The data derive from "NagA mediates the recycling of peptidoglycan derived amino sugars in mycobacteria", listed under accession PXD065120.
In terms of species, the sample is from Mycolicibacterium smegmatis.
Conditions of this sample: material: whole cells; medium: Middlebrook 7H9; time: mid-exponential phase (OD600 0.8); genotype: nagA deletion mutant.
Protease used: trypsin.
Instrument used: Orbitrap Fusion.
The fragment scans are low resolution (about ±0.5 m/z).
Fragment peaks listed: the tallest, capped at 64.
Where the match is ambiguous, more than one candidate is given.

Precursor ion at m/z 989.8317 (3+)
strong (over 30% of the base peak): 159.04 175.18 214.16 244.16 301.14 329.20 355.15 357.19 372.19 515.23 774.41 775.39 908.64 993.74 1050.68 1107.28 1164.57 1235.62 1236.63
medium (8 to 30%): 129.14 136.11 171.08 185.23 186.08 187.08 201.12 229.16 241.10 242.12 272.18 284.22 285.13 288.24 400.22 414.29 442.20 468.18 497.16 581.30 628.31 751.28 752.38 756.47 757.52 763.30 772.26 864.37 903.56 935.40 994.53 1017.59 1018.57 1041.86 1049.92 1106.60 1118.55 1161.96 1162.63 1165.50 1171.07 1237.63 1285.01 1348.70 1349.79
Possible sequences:
- DAGGVDLQILGIGTDGHIAFNEPGSSLASR, probability 99%
Chemical formula: C127H203N37O45 | Theoretical neutral mass: 2966.4734 Da | Bonds covered: 18 of 29 | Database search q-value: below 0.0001 | Source protein: Glucosamine-6-phosphate deaminase (nagB, A0QU88) | Residues: 122-151 | Neutral mass: 2966.473 Da
Ions assigned: b4 = 301.14, y8 = 774.41, y20^2+ = 993.74, y12 = 1235.62, y12 isotope = 1236.63, y11 = 1164.57, y18^2+ = 908.64, y8 isotope = 775.39, b3 = 244.16, a2 = 159.04, y1 = 175.18, a5 = 372.19, b6 = 515.23, b5 = 400.22, y11 isotope = 1165.50, y10 = 1017.59, y21^2+ = 1049.92, b8 or y8-H2O = 756.47, b2 = 187.08, y23^2+ = 1171.07, b7 = 628.31, b6-H2O = 497.16, y9 = 903.56, y13 = 1348.70, y13 isotope = 1349.79, y25^2+ = 1285.01, y10 isotope = 1018.57, y22^2+ = 1106.60, y15^2+ = 772.26